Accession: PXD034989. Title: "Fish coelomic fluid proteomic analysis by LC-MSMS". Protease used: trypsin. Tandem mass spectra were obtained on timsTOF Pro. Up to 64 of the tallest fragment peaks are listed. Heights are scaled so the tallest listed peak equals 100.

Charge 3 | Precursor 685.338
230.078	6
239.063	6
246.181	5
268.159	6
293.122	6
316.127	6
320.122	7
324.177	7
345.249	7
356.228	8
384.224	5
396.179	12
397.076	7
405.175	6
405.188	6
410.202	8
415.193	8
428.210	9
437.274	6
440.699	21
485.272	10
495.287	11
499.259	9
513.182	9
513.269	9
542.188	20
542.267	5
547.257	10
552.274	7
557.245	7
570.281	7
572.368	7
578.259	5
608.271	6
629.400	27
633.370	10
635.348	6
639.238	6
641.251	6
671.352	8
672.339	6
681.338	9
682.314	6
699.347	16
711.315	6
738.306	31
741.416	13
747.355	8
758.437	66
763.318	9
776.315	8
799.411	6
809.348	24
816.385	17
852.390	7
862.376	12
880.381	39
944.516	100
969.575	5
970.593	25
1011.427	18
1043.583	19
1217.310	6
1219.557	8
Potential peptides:
- YM[Oxidation]SSGPVAAMVWEGLNVVK - 99%
Elemental formula: C92H144N22O27S2
Matched intensity: 55%
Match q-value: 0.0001
Neutral mass: 2052.992 Da
Peak annotations: 944.516 [y(8)+], 758.437 [y(7)+], 880.381 [b(9)+], 738.306 [b(7)+], 629.400 [y(6)+], 809.348 [b(8)+], 542.188 [b(5)+], 1043.583 [y(9)+], 1011.427 [b(10)+], 816.385 [b(9)-CH4SO+], 741.416 [y(7)-NH3+], 862.376 [b(9)-H2O+], 415.193 [VWE internal], 852.390 [a(9)+], 345.249 [y(3)+], 572.368 [y(5)+], 639.238 [b(6)+], 316.127 [WE internal], 246.181 [y(2)+], 384.224 [GLNV internal]